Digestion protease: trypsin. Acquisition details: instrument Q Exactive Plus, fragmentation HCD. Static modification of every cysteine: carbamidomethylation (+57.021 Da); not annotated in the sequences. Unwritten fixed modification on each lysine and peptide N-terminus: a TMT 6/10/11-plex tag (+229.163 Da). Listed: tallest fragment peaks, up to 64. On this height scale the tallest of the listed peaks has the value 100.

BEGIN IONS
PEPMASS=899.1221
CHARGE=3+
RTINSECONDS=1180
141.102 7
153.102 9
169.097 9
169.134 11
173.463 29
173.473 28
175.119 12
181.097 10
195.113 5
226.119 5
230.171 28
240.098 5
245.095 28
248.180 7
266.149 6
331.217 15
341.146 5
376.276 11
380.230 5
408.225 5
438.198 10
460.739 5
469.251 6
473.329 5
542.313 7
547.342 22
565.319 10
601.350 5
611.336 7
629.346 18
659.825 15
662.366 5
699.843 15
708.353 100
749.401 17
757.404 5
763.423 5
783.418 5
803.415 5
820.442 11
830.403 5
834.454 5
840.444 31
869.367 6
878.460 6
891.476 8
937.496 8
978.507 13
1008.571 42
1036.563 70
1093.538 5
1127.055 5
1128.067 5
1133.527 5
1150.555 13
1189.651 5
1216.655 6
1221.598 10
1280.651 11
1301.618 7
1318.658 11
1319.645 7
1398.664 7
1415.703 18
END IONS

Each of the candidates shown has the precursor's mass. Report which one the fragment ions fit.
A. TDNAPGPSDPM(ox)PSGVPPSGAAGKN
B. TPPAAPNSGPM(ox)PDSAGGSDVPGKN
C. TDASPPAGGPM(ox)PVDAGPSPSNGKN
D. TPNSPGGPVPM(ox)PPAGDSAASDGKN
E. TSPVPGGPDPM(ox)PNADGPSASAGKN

Final answer: D, TPNSPGGPVPM(ox)PPAGDSAASDGKN.

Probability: 99%
Matched peaks: {"141.102": "int. PA-CO", "169.097": "int. PA", "195.113": "int. PP", "226.119": "int. PAG", "230.171": "tag ion", "245.095": "int. PM(ox)", "266.149": "int. PPA", "331.217": "b1", "341.146": "int. PAGD", "408.225": "int. PGGPV", "438.198": "int. PPAGD", "542.313": "b3", "547.342": "y3", "601.350": "a4", "611.336": "b4-H2O", "629.346": "b4", "659.825": "y12(2+)", "662.366": "y4", "699.843": "y13-NH3(2+)", "708.353": "y13(2+)", "749.401": "y5", "783.418": "b6", "803.415": "y6-NH3", "820.442": "y6", "830.403": "y15(2+)", "840.444": "b7", "891.476": "y7", "937.496": "b8", "978.507": "y8", "1008.571": "a9", "1036.563": "b9", "1093.538": "y9", "1133.527": "y10-NH3", "1150.555": "y10", "1216.655": "b11-CH4SO", "1221.598": "y11", "1280.651": "b11", "1301.618": "y12-NH3", "1318.658": "y12", "1398.664": "y13-NH3", "1415.703": "y13"}